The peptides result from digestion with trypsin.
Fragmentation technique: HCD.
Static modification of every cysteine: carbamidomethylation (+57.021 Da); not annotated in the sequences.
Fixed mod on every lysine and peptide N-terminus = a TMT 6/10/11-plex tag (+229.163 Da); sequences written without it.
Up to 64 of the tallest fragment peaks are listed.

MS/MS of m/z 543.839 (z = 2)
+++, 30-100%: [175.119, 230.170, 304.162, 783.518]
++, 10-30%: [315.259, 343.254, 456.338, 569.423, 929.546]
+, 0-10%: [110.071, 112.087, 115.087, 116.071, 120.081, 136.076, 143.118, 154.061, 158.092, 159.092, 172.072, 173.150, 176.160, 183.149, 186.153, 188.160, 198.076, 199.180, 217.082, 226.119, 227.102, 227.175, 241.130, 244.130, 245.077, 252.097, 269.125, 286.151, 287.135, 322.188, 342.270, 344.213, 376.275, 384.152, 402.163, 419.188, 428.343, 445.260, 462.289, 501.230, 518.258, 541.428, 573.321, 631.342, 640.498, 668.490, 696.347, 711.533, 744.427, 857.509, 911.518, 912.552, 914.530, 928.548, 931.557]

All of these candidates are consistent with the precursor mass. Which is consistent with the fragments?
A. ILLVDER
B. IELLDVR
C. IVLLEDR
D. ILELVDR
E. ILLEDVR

Option A.

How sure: confident
Fragment matches: 175.12 -> y1; 304.16 -> y2; 419.19 -> y3; 518.26 -> y4; 631.34 -> y5; 744.43 -> y6; 343.25 -> b1; 456.34 -> b2; 569.42 -> b3; 668.49 -> b4; 783.52 -> b5; 158.09 -> y1-NH3; 286.15 -> y2-H2O; 287.14 -> y2-NH3; 402.16 -> y3-NH3; 501.23 -> y4-NH3; 315.26 -> a1; 428.34 -> a2; 541.43 -> a3; 640.50 -> a4; 199.18 -> internal LL-CO; 217.08 -> internal DE-CO; 227.18 -> internal LL; 245.08 -> internal DE; 112.09 -> imm R-NH3; 230.17 -> whole tag